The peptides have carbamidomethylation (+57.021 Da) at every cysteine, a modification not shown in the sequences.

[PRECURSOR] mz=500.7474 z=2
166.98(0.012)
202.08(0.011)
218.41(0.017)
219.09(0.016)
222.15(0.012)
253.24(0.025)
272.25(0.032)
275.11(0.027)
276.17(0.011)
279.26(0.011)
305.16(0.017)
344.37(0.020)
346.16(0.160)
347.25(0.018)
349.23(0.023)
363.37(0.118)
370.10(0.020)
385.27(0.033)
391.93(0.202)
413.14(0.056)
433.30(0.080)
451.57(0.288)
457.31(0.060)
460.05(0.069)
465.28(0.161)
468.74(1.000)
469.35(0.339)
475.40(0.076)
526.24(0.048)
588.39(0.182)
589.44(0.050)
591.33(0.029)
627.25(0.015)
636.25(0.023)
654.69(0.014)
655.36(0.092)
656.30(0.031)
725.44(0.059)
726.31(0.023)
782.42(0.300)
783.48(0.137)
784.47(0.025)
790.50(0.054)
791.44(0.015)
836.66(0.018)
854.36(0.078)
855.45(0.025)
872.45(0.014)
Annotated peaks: [(275.11, "y3"), (346.16, "y4"), (363.37, "y7²⁺"), (385.27, "a4"), (391.93, "y8²⁺"), (413.14, "b4"), (457.31, "y5-H2O"), (465.28, "y9²⁺"), (475.40, "y5"), (526.24, "b5"), (588.39, "y6"), (589.44, "y6 iso1"), (655.36, "b6"), (656.30, "b6 iso1"), (725.44, "y7"), (726.31, "b7"), (782.42, "y8"), (783.48, "y8 iso1"), (854.36, "b9"), (855.45, "b9 iso1")]
Call: AM[Oxidation]GHIEAGAK (very strong)
Formula: C41H69N13O14S
Precursor mass error: -0.5 ppm
Share of listed intensity explained: 46%
Bonds covered: 8 of 9
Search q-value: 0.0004
Protein match: Glyceraldehyde-3-phosphate dehydrogenase 2 (gapB, O34425)
Residues: 106-115
Taxon: Bacillus subtilis
Precursor neutral mass: 999.480 Da
Order taken from the database: G8-A9

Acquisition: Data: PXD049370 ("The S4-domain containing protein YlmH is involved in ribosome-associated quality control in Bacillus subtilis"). The sample was taken from Bacillus subtilis subsp. subtilis str. 168. Recorded for this sample: strain: 168; material: cells; medium: LB; extract: anti-FLAG affinity pull-down, in-gel tryptic digest. Digestion was done with trypsin. Instrument for these spectra: Q Exactive Plus. Low-resolution MS/MS; allow 0.5 m/z on fragment masses.